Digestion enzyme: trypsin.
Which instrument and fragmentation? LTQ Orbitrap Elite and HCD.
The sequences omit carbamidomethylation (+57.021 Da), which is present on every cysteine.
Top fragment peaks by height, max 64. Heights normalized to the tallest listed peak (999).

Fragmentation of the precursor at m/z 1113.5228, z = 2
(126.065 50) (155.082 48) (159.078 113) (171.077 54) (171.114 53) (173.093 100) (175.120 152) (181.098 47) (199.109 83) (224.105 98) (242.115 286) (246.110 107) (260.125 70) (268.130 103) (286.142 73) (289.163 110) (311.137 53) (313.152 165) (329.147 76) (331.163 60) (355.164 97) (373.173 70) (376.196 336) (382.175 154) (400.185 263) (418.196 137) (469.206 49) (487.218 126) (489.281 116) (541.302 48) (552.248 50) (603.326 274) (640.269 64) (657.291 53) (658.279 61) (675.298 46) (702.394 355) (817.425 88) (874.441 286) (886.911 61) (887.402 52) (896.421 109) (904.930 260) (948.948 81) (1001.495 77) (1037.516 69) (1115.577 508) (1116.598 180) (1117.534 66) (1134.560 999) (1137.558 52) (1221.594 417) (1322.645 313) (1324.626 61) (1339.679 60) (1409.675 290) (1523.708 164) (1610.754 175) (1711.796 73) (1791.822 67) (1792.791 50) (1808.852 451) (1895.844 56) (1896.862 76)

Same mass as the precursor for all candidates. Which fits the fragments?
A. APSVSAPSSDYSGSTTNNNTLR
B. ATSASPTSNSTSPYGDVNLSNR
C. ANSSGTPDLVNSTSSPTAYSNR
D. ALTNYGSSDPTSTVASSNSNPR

(B)

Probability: 99%
Peaks accounted for: 175.120 y1 | 289.163 y2 | 376.196 y3 | 489.281 y4 | 603.326 y5 | 702.394 y6 | 817.425 y7 | 874.441 y8 | 1037.516 y9 | 1134.560 y10 | 1221.594 y11 | 1322.645 y12 | 1409.675 y13 | 1523.708 y14 | 1610.754 y15 | 1711.796 y16 | 1808.852 y17 | 904.930 y17^2 | 173.093 b2 | 260.125 b3 | 331.163 b4 | 418.196 b5 | 1117.534 y10-NH3 | 1791.822 y17-NH3 | 896.421 y17-NH3^2 | 155.082 b2-H2O | 242.115 b3-H2O | 313.152 b4-H2O | 400.185 b5-H2O | 159.078 int. SA | 171.114 int. PT-CO | 181.098 int. PT-H2O | 199.109 int. PT | 246.110 int. SAS | 268.130 int. SPT-H2O | 286.142 int. SPT | 329.147 int. DVN | 373.173 int. SPTS | 487.218 int. PTSNS